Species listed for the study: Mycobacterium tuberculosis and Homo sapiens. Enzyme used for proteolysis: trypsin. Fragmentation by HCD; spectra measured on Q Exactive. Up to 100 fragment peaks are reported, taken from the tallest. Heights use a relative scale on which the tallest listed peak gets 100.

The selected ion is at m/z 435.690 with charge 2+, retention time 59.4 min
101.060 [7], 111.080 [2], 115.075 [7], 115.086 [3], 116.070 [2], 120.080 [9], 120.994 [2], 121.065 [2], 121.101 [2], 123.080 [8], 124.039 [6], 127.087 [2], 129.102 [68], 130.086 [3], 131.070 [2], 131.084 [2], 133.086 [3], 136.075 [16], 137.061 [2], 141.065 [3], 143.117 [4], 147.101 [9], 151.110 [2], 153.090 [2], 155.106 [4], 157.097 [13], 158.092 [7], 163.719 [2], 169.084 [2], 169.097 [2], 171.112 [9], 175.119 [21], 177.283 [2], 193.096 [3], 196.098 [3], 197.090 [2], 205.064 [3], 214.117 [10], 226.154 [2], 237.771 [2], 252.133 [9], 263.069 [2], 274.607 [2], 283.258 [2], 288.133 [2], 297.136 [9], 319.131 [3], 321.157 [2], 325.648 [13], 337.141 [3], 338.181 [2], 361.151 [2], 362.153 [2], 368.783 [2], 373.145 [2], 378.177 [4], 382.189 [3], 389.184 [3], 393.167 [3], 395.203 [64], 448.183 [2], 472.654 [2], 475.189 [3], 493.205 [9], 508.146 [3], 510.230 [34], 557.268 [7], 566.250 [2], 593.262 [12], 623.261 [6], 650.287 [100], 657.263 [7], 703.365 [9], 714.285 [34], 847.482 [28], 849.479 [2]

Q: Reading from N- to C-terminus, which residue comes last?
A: That is arginine (R).

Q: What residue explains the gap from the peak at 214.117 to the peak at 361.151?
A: A gap of 147.034 fits methionine (M) with oxidation, residue mass 147.035.

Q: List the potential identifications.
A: (carb)-LGM(ox)DGYR
ID confidence: 0.90

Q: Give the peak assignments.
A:
m/z 175.119: y1
m/z 338.181: y2
m/z 395.203: y3
m/z 510.230: y4
m/z 657.263: y5
m/z 714.285: y6
m/z 157.097: b1
m/z 214.117: b2
m/z 361.151: b3
m/z 158.092: y1-NH3
m/z 321.157: y2-NH3
m/z 378.177: y3-NH3
m/z 493.205: y4-NH3
m/z 593.262: y5-CH4SO
m/z 650.287: y6-CH4SO
m/z 129.102: a1
m/z 205.064: internal GM(ox)
m/z 263.069: internal M(ox)D
m/z 136.075: immonium Y

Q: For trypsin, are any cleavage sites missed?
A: None.

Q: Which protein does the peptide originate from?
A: Lysozyme C (LYZ, P61626, Homo sapiens), residues 33 to 39.

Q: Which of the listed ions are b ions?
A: b1, b2 and b3.